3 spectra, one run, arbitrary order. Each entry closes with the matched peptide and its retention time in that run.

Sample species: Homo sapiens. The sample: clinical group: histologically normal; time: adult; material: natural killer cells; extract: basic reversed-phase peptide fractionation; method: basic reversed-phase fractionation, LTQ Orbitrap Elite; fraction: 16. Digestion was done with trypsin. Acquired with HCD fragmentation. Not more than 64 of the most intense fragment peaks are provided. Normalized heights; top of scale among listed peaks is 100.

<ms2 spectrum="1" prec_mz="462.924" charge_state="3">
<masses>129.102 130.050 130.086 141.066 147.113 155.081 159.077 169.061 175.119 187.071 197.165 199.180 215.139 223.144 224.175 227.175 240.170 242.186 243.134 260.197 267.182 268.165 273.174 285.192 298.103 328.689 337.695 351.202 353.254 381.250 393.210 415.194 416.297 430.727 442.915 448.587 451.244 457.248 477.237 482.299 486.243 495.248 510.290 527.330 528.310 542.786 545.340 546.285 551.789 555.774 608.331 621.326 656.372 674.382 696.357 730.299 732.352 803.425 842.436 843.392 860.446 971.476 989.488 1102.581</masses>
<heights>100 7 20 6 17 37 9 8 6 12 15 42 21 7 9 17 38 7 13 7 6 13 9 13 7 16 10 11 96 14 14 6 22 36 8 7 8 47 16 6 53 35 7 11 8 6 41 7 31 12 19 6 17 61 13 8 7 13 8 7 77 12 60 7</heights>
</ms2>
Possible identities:
  (+43.01)-KLLEGEEERLK: 0.99
Fragment annotation:
| m/z | ion |
|---|---|
| 129.10 | y1-H2O |
| 130.09 | y1-NH3 |
| 147.11 | y1 |
| 159.08 | internal EG-CO |
| 169.06 | internal EG-H2O |
| 187.07 | internal EG |
| 199.18 | internal LL-CO |
| 215.14 | internal LE-CO |
| 227.18 | internal LL |
| 242.19 | y2-H2O |
| 243.13 | internal LE |
| 260.20 | y2 |
| 267.18 | b2-H2O |
| 268.17 | b2-NH3 |
| 273.17 | y4++ |
| 285.19 | b2 |
| 328.69 | y5-H2O++ |
| 337.70 | y5++ |
| 381.25 | b3-NH3 |
| 393.21 | y6-H2O++ |
| 415.19 | internal EER |
| 416.30 | y3 |
| 430.73 | y7++ |
| 457.25 | p-NH3+++ |
| 495.25 | y8++ |
| 510.29 | b4-NH3 |
| 527.33 | y4-H2O |
| 528.31 | y4-NH3 |
| 542.79 | y9-H2O++ |
| 545.34 | y4 |
| 551.79 | y9++ |
| 555.77 | b9-NH3++ |
| 608.33 | y10++ |
| 656.37 | y5-H2O |
| 674.38 | y5 |
| 696.36 | b6-NH3 |
| 803.43 | y6 |
| 860.45 | y7 |
| 971.48 | b8 |
| 989.49 | y8 |
| 1102.58 | y9 |
Elution time: 31.5 minutes

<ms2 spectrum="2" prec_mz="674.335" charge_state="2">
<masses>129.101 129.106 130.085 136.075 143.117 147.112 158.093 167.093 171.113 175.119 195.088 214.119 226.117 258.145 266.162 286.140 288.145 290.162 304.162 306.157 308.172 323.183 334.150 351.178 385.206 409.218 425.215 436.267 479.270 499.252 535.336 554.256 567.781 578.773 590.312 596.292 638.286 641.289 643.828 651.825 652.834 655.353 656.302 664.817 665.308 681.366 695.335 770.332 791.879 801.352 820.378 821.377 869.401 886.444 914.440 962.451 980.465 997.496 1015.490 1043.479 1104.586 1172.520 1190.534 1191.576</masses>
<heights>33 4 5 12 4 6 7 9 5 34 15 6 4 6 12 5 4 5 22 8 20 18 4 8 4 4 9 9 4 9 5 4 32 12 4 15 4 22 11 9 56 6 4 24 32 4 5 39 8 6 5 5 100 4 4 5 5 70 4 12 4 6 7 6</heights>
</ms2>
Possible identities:
  (+43.01)-IGHKVESESYR: 0.99
Fragment annotation:
| m/z | ion |
|---|---|
| 129.10 | a1 |
| 136.08 | imm Y |
| 158.09 | y1-NH3 |
| 167.09 | internal GH-CO |
| 175.12 | y1 |
| 195.09 | internal GH |
| 214.12 | b2 |
| 266.16 | internal HK |
| 323.18 | a3 |
| 351.18 | b3 |
| 425.22 | y3 |
| 479.27 | b4 |
| 499.25 | y8++ |
| 554.26 | y4 |
| 567.78 | y9++ |
| 578.77 | b10-NH3++ |
| 596.29 | y10++ |
| 641.29 | y5 |
| 770.33 | y6 |
| 869.40 | y7 |
| 980.47 | y8-NH3 |
| 997.50 | y8 |
| 1191.58 | y10 |
Elution time: 17.9 minutes

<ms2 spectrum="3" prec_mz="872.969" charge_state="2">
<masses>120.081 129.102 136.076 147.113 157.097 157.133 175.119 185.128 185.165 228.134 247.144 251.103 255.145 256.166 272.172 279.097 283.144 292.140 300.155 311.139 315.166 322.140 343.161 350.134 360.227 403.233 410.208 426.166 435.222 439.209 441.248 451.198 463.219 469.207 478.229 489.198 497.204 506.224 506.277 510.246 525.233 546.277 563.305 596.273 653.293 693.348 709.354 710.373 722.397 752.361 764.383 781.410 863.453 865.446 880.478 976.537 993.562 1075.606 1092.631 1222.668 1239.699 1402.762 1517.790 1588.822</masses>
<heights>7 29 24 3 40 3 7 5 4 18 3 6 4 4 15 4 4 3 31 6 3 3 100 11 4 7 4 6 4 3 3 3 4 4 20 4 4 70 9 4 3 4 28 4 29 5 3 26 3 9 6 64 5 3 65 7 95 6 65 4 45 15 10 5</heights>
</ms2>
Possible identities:
  (+43.01)-LADYFVLVAFGPHPR: 0.99
Fragment annotation:
| m/z | ion |
|---|---|
| 120.08 | imm F |
| 129.10 | a1 |
| 136.08 | imm Y |
| 157.10 | b1 |
| 175.12 | y1 |
| 228.13 | b2 |
| 247.14 | internal FV |
| 251.10 | internal DY-CO |
| 255.15 | y2-NH3 |
| 272.17 | y2 |
| 279.10 | internal DY |
| 283.14 | internal YF-CO |
| 292.14 | internal GPH |
| 311.14 | internal YF |
| 315.17 | a3 |
| 343.16 | b3 |
| 350.13 | internal ADY |
| 360.23 | internal FVL |
| 410.21 | internal YFV |
| 426.17 | internal DYF |
| 439.21 | internal FGPH |
| 478.23 | a4 |
| 497.20 | internal ADYF |
| 506.22 | b4 |
| 525.23 | internal DYFV |
| 546.28 | y5-NH3 |
| 563.31 | y5 |
| 653.29 | b5 |
| 693.35 | y6-NH3 |
| 710.37 | y6 |
| 752.36 | b6 |
| 764.38 | y7-NH3 |
| 781.41 | y7 |
| 863.45 | y8-NH3 |
| 865.45 | b7 |
| 880.48 | y8 |
| 976.54 | y9-NH3 |
| 993.56 | y9 |
| 1075.61 | y10-NH3 |
| 1092.63 | y10 |
| 1222.67 | y11-NH3 |
| 1239.70 | y11 |
| 1402.76 | y12 |
| 1517.79 | y13 |
| 1588.82 | y14 |
Elution time: 77.5 minutes